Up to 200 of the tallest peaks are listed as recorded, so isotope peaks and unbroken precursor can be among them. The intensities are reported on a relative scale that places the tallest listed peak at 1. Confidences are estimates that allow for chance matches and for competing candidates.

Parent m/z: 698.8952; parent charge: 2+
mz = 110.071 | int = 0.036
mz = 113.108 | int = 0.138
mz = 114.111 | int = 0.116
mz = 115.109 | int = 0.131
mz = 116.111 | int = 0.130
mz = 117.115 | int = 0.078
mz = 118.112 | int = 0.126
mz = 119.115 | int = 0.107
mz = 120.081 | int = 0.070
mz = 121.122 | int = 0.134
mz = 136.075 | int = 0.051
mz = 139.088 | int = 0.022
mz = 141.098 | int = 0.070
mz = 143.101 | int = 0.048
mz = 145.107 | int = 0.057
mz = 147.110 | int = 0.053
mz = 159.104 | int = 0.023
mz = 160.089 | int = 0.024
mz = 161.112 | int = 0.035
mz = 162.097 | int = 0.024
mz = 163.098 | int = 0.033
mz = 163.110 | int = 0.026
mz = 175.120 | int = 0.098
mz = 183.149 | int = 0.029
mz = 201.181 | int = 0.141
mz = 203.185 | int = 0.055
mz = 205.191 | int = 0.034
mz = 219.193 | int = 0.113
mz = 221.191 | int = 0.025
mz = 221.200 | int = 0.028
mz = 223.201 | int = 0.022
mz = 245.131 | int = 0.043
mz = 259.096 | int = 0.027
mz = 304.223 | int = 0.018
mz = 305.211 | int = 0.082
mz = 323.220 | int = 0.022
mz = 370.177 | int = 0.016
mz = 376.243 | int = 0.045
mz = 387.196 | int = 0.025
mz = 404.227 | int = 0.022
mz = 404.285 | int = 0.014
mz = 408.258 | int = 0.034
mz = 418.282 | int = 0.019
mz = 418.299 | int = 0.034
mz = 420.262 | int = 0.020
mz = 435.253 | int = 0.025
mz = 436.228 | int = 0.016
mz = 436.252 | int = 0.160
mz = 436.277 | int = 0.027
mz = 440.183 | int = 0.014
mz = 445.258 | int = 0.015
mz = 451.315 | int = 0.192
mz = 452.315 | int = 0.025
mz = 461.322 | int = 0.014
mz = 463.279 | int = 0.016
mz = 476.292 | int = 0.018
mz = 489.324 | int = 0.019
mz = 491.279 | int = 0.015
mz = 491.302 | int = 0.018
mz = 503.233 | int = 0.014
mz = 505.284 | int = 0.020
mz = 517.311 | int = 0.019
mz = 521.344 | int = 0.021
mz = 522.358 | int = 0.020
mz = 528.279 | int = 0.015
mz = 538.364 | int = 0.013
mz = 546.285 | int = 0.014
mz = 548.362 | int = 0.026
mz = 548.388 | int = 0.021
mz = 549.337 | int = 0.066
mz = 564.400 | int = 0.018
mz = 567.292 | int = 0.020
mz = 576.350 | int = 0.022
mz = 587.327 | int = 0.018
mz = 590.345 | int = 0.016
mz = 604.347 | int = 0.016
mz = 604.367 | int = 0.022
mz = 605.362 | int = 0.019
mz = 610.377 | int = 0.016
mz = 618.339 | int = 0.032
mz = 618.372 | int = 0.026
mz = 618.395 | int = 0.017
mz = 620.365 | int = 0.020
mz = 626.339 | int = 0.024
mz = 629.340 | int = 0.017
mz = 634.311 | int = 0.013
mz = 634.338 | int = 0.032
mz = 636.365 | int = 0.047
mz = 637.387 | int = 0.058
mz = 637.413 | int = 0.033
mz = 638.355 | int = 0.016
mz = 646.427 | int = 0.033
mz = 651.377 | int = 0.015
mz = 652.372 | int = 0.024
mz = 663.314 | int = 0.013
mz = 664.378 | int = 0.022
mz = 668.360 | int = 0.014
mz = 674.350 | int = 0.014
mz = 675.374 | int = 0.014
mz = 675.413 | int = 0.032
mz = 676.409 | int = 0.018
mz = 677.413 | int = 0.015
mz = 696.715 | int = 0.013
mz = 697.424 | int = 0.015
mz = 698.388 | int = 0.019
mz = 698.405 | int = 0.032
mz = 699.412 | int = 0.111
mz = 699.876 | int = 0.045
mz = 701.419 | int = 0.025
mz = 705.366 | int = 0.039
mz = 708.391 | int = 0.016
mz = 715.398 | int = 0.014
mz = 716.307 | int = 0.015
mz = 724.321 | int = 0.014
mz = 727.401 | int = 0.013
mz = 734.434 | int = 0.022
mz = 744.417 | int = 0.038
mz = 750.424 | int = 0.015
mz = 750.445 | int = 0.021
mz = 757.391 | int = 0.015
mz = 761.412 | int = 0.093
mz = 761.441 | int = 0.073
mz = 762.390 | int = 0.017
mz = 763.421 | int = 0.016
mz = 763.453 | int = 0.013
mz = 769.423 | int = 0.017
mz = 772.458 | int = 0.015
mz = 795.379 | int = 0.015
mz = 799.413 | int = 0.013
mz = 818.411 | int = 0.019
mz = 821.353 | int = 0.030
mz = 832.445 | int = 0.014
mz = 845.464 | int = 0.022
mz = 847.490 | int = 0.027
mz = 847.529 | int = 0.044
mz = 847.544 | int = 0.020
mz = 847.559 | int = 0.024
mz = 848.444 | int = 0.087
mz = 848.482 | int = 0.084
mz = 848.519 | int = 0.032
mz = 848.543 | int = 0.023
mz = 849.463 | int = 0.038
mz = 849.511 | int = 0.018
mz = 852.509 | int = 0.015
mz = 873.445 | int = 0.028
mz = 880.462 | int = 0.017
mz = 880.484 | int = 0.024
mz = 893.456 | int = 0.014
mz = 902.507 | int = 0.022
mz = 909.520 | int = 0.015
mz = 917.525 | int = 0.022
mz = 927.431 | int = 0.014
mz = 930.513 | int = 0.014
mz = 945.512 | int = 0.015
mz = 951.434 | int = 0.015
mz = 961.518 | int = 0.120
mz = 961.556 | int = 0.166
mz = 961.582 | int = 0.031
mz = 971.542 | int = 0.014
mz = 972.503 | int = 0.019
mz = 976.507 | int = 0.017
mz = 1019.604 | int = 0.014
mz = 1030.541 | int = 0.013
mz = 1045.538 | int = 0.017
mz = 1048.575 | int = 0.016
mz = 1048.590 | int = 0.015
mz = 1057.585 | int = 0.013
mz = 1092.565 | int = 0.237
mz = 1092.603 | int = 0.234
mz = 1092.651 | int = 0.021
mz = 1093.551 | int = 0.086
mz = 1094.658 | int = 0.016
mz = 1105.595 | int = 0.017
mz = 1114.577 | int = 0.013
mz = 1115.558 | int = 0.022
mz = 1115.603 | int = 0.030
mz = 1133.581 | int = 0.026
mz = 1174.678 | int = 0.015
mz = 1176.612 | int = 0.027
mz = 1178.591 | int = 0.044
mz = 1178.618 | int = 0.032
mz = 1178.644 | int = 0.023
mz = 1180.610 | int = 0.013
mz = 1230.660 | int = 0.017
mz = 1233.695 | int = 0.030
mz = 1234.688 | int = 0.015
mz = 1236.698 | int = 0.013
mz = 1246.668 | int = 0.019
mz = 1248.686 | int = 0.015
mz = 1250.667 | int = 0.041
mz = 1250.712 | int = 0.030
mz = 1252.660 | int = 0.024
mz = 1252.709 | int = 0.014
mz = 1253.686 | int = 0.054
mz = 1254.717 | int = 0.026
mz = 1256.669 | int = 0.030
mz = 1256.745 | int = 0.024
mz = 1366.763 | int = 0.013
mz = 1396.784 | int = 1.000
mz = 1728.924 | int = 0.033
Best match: (itraq8)-MISPFLTQR
Confidence in the match: highly likely
Mods: an iTRAQ 8-plex tag on the N-terminus
Calculated mass: 1395.7851 Da
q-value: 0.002
Interpreted peaks: 175.120 (y1+), 404.227 (y3+), 517.311 (y4+), 664.378 (y5+), 761.441 (y6+), 961.556 (y8+), 436.252 (b1+), 549.337 (b2+), 636.365 (b3+), 880.484 (b5+), 387.196 (y3-NH3+), 744.417 (y6-NH3+), 618.372 (b3-H2O+), 408.258 (a1+), 521.344 (a2+), 305.211 (cleaved tag), 113.108 (reporter ion), 114.111 (reporter ion), 115.109 (reporter ion), 116.111 (reporter ion), 117.115 (reporter ion), 118.112 (reporter ion), 119.115 (reporter ion), 121.122 (reporter ion)

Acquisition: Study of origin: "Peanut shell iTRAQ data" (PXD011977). The sample was taken from Arachis hypogaea. Sample details: run type: fraction series; material: shell; extract: high-pH reversed-phase peptide fraction; itraq channels: mixed treatment conditions. Protein digestion was performed with trypsin. Analysis was carried out on TripleTOF 5600.